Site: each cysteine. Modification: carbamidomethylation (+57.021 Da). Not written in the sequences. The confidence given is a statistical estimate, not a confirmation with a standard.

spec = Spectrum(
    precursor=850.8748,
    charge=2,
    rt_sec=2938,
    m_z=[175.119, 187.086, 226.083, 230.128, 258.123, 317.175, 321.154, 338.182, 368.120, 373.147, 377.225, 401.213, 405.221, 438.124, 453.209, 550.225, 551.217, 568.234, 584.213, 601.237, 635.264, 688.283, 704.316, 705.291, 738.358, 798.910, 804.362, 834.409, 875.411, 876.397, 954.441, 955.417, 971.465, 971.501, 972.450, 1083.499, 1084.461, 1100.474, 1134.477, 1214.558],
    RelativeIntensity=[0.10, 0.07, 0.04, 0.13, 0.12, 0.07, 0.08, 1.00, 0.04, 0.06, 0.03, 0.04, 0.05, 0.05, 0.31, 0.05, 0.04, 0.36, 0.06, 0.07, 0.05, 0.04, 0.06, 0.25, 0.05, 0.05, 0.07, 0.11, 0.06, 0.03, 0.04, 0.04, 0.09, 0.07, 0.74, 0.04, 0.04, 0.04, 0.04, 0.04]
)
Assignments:
* 175.119 = y(1)
* 230.128 = a(2)
* 258.123 = b(2)
* 321.154 = y(2)-NH3
* 338.182 = y(2)
* 368.120 = int(HN[+0.9840]D)
* 373.147 = b(3)
* 405.221 = int(PAVH)
* 453.209 = y(3)
* 550.225 = y(4)-H2O
* 568.234 = y(4)
* 584.213 = b(5)-NH3
* 601.237 = b(5)
* 705.291 = y(5)
* 804.362 = y(6)
* 954.441 = y(8)-H2O
* 955.417 = y(8)-NH3
* 972.450 = y(8)
* 1214.558 = y(10)
Best match: AWDNNQPAVHN[+0.9840]DYR [0.99]
Modified residues: deamidation on N11; Mass error: +0.7 ppm; Intensity explained: 76%; Bonds covered: 11 of 13; Order taken from the database: A1-W2, P7-A8

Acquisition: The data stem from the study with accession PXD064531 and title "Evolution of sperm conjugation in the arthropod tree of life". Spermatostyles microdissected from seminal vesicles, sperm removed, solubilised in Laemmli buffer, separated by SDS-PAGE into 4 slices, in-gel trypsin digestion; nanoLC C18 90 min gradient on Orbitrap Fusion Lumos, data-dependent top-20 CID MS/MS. Conditions of this sample: organism: Cuerna striata; material: spermatostyles (pooled from several males); extract: SDS-PAGE gel slice, in-gel tryptic digest; fraction: gel slice 4. The proteins underwent trypsin digestion. The measurements were made on Orbitrap Fusion Lumos.